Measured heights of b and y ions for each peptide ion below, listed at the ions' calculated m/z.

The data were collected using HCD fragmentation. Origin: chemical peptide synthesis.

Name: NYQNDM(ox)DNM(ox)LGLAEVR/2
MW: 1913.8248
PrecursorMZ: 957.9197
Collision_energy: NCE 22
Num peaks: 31
175.119 30 y1
274.187 32 y2
278.114 12 b2
403.230 53 y3
406.172 27 b3
474.267 76 y4
520.215 12 b4
587.351 19 y5
635.242 11 b5
644.373 72 y6
755.337 7 y13^2
757.457 30 y7
782.277 6 b6
819.367 100 y14^2
897.304 12 b7
900.898 32 y15^2
904.492 12 y8
1011.347 4 b8
1018.535 18 y9
1133.562 19 y10
1158.383 9 b9
1271.467 19 b10
1280.597 19 y11
1328.488 6 b11
1395.624 23 y12
1441.572 18 b12
1509.667 44 y13
1512.609 16 b13
1637.726 6 y14
1641.652 12 b14
1740.720 11 b15

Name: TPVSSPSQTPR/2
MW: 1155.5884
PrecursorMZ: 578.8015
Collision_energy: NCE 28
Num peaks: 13
175.119 9 y1
199.108 32 b2
272.172 8 y2
298.176 37 b3
385.208 17 b4
386.701 7 y7^2
472.240 12 b5
528.278 63 y10^2
569.293 13 b6
685.363 68 y6
772.395 36 y7
859.427 100 y8
958.495 33 y9

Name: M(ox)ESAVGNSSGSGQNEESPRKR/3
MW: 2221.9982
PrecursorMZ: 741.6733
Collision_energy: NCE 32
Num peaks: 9
175.119 8 y1
277.085 15 b2
435.154 14 b4
716.350 14 y13^2
759.866 11 y14^2
845.399 100 y16^2
894.933 21 y17^2
930.451 23 y18^2
973.967 50 y19^2

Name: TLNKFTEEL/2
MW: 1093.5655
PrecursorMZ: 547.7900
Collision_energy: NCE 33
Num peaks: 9
132.102 100 y1
215.139 53 b2
604.345 12 b5
638.303 14 y5
705.393 18 b6
766.398 19 y6
834.436 20 b7
880.441 87 y7
963.478 18 b8

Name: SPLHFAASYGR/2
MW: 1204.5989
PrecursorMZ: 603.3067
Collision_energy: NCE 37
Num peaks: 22
175.119 10 y1
185.092 24 b2
232.140 3 y2
298.176 4 b3
395.204 4 y3
435.235 11 b4
454.722 38 y8^2
482.236 9 y4
511.264 2 y9^2
516.251 3 b10^2
553.273 19 y5
559.791 3 y10^2
582.303 4 b5
624.310 70 y6
653.341 1 b6
724.378 1 b7
771.378 100 y7
811.410 1 b8
908.437 38 y8
1021.521 15 y9
1031.495 1 b10
1118.574 1 y10

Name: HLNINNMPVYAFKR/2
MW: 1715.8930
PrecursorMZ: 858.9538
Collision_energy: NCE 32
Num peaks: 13
175.119 40 y1
251.150 100 b2
365.193 17 b3
450.282 13 y3
478.277 12 b4
837.404 30 b7
880.504 57 y7
1011.544 22 y8
1125.587 19 y9
1239.630 46 y10
1352.714 39 y11
1466.757 93 y12
1579.841 20 y13

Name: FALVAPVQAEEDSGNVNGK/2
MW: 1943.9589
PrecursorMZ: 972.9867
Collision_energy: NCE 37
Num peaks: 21
147.113 4 y1
204.134 8 y2
219.113 100 b2
318.177 37 y3
332.197 58 b3
417.246 7 y4
431.265 6 b4
502.302 2 b5
531.289 6 y5
588.310 10 y6
599.355 1 b6
675.342 24 y7
790.369 14 y8
919.412 10 y9
1048.454 8 y10
1119.491 15 y11
1247.550 5 y12
1346.618 3 y13
1443.671 18 y14
1514.708 6 y15
1613.777 1 y16

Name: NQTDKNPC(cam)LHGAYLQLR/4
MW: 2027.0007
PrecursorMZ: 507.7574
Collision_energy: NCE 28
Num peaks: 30
175.119 12 y1
208.634 2 y3^2
243.109 21 b2
265.176 5 y4^2
288.203 31 y2
344.156 2 b3
346.708 3 y5^2
416.262 64 y3
443.236 59 y11^3
479.267 14 y8^2
523.949 16 y13^3
529.346 30 y4
535.809 7 y9^2
562.291 19 y14^3
587.278 2 b5
595.974 89 y15^3
615.824 13 y10^2
638.660 6 y16^3
664.351 100 y11^2
668.807 4 b12^2
692.409 25 y5
701.321 6 b6
721.372 24 y12^2
750.338 8 b13^2
763.446 8 y6
785.420 7 y13^2
820.468 28 y7
842.933 4 y14^2
957.526 7 y8
1070.611 2 y9

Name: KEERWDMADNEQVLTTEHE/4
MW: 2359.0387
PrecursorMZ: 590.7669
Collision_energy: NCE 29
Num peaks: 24
148.060 39 y1
258.108 7 y4^2
258.145 3 b2
285.119 54 y2
308.632 4 y5^2
365.174 7 y6^2
414.162 12 y3
422.701 7 b6^2
468.866 15 b11^3
488.221 17 b7^2
515.210 27 y4
523.740 31 b8^2
543.289 6 b4
581.253 44 b9^2
616.257 100 y5
638.275 85 b10^2
702.796 84 b11^2
729.341 99 y6
758.833 11 y13^2
766.825 92 b12^2
816.346 28 y14^2
816.360 28 b13^2
828.410 35 y7
844.395 6 b6

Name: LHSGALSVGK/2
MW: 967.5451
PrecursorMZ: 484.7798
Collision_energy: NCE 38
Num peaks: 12
147.113 56 y1
204.134 63 y2
251.150 100 b2
303.203 25 y3
338.182 15 b3
390.235 24 y4
428.238 35 y9^2
466.241 15 b5
503.319 9 y5
579.325 6 b6
631.377 9 y7
718.409 48 y8